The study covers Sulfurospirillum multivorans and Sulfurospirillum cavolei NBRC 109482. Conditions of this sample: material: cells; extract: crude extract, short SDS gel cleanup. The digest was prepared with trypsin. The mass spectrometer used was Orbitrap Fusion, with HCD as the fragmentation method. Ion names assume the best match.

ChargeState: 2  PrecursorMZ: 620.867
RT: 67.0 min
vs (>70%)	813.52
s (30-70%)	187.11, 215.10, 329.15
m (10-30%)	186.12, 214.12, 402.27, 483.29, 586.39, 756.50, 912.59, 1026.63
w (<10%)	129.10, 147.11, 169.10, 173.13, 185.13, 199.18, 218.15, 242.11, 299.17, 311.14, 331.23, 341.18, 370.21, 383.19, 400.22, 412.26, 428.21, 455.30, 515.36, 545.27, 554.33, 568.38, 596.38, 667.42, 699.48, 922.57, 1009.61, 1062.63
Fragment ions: 147.11 is y1, 218.15 is y2, 331.23 is y3, 402.27 is y4, 515.36 is y5, 586.39 is y6, 699.48 is y7, 756.50 is y8, 813.52 is y9, 912.59 is y10, 1026.63 is y11, 215.10 is b2, 329.15 is b3, 428.21 is b4, 129.10 is y1-H2O, 1009.61 is y11-NH3, 311.14 is b3-H2O, 187.11 is a2, 400.22 is a4, 185.13 is int(IA), 186.12 is int(VN-CO), 214.12 is int(VN), 299.17 is int(GGIA), 370.21 is int(VNVG)
Candidates, best first: {"DVNVGGIAIALAK": 0.99}
PTMs: none
Chemical formula: C55H97N15O17
Calculated monoisotopic mass: 1239.7187 Da
Matched intensity: 87%
Backbone bonds with an ion: 11 of 12
Neutral mass: 1239.719 Da
Order taken from the database: D1-V2